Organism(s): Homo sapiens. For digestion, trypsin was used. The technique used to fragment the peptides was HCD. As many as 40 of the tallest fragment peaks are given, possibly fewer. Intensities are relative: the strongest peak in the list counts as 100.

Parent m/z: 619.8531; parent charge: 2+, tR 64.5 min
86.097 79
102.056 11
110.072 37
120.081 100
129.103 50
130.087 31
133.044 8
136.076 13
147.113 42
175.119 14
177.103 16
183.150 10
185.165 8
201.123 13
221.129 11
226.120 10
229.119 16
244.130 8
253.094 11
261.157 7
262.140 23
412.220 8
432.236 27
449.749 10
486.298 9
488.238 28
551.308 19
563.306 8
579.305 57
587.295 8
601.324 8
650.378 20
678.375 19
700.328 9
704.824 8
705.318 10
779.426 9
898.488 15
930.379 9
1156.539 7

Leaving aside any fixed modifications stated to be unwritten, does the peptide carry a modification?
None.

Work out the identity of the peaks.
147.113 [y1+ +K] | 262.140 [y2+ +D] | 488.238 [y4+ +PE] | 601.324 [y5+ +L] | 563.306 [y10++] | 412.220 [b4+] | 129.103 [y1-H2O+] | 130.087 [y1-NH3+] | 244.130 [y2-H2O+] | 183.150 [a2+] | 86.097 [immonium L/I] | 102.056 [immonium E]

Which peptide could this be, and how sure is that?
  IPSNILLPEDK: 0.95
Probable second peptide in the scan: RGFAFVTFDDHDSVDK (3+), giving 432.236 [b4+] | 579.305 [b5+] | 678.375 [b6+] | 700.328 [y6+] | 779.426 [b7+] | 930.379 [y8+] | 1156.539 [b10+]